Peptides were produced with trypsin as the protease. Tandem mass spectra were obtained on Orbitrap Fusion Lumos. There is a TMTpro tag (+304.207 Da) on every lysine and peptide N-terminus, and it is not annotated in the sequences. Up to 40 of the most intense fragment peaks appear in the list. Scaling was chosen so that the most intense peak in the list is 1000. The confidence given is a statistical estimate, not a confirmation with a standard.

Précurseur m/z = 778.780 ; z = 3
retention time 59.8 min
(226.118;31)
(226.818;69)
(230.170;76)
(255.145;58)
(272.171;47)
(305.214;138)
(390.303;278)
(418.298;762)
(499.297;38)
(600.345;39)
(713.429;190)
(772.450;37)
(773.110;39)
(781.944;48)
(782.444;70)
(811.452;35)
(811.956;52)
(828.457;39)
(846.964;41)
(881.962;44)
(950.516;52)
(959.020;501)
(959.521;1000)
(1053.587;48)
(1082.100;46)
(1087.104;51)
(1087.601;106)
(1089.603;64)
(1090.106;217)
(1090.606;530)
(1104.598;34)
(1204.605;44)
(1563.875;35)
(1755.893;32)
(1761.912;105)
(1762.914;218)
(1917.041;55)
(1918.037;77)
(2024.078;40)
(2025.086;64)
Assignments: 226.118 -> internal PQ, 255.145 -> y2-NH3, 272.171 -> y2, 305.214 -> tag ion, 390.303 -> a1, 418.298 -> b1, 499.297 -> y5, 600.345 -> y6, 713.429 -> y7, 772.450 -> b4, 773.110 -> parent-NH3^3+, 781.944 -> y13^2+, 782.444 -> y13^2+ iso1, 811.452 -> b10^2+, 811.956 -> b10^2+ iso1, 828.457 -> y8, 959.020 -> y16^2+, 959.521 -> y16^2+ iso1, 1917.041 -> y16, 1918.037 -> y16 iso1
Candidate: IPQESGGTKDITGGLPR [90%]
PTMs: only the fixed ones
Chemical formula: C89[13C]14H174N24[15N]4O32
Calculated monoisotopic mass: 2333.3200 Da
Explained intensity: 65%
Order not shown by the fragments: P2-E4, S5-K9, G13-L15, P16-R17